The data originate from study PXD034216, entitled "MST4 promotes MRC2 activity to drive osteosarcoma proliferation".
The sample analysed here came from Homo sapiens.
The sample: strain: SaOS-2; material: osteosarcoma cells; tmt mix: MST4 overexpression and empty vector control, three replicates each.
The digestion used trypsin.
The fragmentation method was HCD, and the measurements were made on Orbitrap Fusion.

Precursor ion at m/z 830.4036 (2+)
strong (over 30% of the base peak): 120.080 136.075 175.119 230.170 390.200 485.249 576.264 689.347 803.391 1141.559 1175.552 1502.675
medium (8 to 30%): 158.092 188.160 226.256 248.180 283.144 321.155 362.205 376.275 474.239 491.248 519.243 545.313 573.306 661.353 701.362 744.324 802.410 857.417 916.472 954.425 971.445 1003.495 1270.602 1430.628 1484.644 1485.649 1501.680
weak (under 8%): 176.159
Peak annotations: 120.08 F immonium, 136.08 Y immonium, 158.09 y1-NH3, 175.12 y1, 230.17 cleaved tag, 321.16 y2-NH3, 362.21 a1, 390.20 b1, 485.25 y3, 491.25 a2, 519.24 b2, 576.26 b3, 661.35 a4, 689.35 b4, 744.32 y6, 803.39 b5, 857.42 y7, 916.47 b6, 954.43 y8-NH3, 1141.56 y10, 1175.55 b9, 1270.60 y11
Sequence: [TMT6plex]-C[Carbamidomethyl]EGINISGN[Deamidated]FYR 99%
Calculated monoisotopic mass: 1658.7925 Da
Precursor mass error: +0.1 ppm
Bond coverage: 8 of 11
Protein match: Large ribosomal subunit protein uL13 (RPL13A, P40429)
Location: 38-49
Stretches of unproven order: S7-N9, F10-Y11